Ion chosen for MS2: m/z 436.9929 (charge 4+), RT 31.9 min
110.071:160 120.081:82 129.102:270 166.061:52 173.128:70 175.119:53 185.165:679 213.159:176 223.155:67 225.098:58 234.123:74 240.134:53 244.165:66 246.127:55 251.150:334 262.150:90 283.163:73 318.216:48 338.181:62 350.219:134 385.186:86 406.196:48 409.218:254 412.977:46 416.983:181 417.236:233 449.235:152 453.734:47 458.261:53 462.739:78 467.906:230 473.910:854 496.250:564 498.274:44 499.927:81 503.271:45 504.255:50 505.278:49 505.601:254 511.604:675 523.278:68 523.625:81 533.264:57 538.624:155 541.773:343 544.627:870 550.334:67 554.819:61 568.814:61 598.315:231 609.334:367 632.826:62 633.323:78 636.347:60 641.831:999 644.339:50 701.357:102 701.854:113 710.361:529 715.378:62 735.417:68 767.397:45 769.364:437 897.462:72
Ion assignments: y1 +R 175.119, y2 +S 262.150, y3 +F 409.218, y4 +S 496.250, y5 +L 609.334, y6 +C[+57.0215] 769.364, y6++ 385.186, y7 +K 897.462, y7++ 449.235, y9++ +GQ 541.773, y10++ +L 598.315, y11++ +S 641.831, y12++ +H 710.361, y12+++ 473.910, y13+++ +L 511.604, y14+++ +V 544.627, b2 +IV 213.159, b5 +LHS 550.334, b10++ 568.814, b11+++ +L 417.236, y8-H2O++ 504.255, y9-NH3++ 533.264, y11-H2O++ 632.826, y11-NH3++ 633.323, y12-H2O++ 701.357, y12-NH3++ 701.854, a2 185.165, int(LH-CO) 223.155, int(HS) 225.098, int(LH) 251.150, int(LHS) 338.181, int(VLH) 350.219, imm(H) 110.071, imm(F) 120.081
Peptide call: IVLHSLGQKC[+57.0215]LSFSR
Posterior probability: 99%
Lower-ranked matches: none
Chemical formula: C77H129N23O21S
Theoretical neutral mass: 1743.9454 Da
Mass error: -1.7 ppm
Intensity explained: 78%
Bond coverage: 13 of 14
Residues the ladder does not order: G7-Q8

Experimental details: Sample conditions: run type: standard. The fragments were produced by HCD. The sample consists of synthetic peptides.